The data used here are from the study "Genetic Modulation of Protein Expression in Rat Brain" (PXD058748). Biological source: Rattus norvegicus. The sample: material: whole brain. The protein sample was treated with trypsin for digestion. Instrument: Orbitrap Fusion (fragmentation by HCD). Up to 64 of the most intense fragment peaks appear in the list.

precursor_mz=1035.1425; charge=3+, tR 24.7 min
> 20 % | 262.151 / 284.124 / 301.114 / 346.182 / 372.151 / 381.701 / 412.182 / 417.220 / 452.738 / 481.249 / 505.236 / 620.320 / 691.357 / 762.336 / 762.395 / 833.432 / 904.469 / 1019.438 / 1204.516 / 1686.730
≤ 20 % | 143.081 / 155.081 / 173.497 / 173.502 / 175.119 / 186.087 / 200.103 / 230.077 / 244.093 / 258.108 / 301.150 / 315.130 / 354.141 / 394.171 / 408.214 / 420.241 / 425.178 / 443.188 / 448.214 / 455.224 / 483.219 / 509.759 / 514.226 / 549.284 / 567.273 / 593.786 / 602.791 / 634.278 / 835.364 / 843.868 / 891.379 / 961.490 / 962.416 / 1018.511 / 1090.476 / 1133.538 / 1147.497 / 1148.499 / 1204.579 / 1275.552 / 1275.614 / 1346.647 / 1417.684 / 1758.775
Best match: (tmtpro)-DEAAAAAGGDAAAAPGEQAGGAGAEGAEGGESR
Match confidence: 0.99
Mods: a TMTpro tag on the N-terminus
Calculated mass: 3102.4047 Da
Mass error: +0.3 ppm
Intensity explained: 62%
Protein: Myristoylated alanine-rich C-kinase substrate (Marcks, P30009)
Position in protein: 187-219
Peak annotations: 833.43 = b6, 762.40 = b5, 691.36 = b4, 301.11 = AGGD internal, 904.47 = b7, 505.24 = y5, 1686.73 = y19, 1019.44 = y11, 1204.52 = y14, 762.34 = y8, 412.18 = PGEQ internal, 620.32 = b3, 284.12 = PGE internal, 262.15 = y2, 549.28 = b2, 1275.55 = y15, 1133.54 = b10, 420.24 = b1, 843.87 = y19++, 1346.65 = b13, 483.22 = PGEQA internal, 1417.68 = b14, 961.49 = b8, 1275.61 = b12, 891.38 = y9, 155.08 = PG internal, 1148.50 = y13 isotope, 230.08 = GGD internal, 634.28 = y6, 1090.48 = y12, 244.09 = GDA internal, 175.12 = y1, 1018.51 = b9, 1147.50 = y13, 143.08 = AA internal, 962.42 = y10, 1204.58 = b11, 258.11 = EQ internal, 315.13 = GEQ internal, 186.09 = AGG internal, 448.21 = y4, 200.10 = QA internal